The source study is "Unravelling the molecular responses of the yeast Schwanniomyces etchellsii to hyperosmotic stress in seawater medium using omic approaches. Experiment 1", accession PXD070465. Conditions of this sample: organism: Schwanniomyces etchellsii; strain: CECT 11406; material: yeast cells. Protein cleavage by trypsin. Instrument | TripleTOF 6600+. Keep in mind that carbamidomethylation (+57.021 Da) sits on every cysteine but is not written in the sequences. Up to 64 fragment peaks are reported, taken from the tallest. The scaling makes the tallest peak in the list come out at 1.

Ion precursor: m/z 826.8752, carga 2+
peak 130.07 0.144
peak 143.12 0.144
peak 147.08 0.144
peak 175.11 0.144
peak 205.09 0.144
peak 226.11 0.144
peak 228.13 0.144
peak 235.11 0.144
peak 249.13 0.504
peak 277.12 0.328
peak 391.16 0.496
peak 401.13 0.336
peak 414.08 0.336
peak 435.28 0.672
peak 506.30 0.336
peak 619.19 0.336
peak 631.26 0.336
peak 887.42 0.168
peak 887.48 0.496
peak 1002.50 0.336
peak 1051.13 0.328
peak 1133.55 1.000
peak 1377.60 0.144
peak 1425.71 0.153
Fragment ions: int. SF (235.11); b2 (277.12); b3 (391.16); y3 (435.28); y4 (506.30); y7 (887.48); y8 (1002.50); y9 (1133.55)
Proposed sequence: FENEMDSFFALFR
Confidence: 99%
Modified residues: none
Calculated mass: 1651.7341 Da
Intensity explained: 51%
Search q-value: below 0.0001
Order not shown by the fragments: F1-E2, S7-F9, L11-R13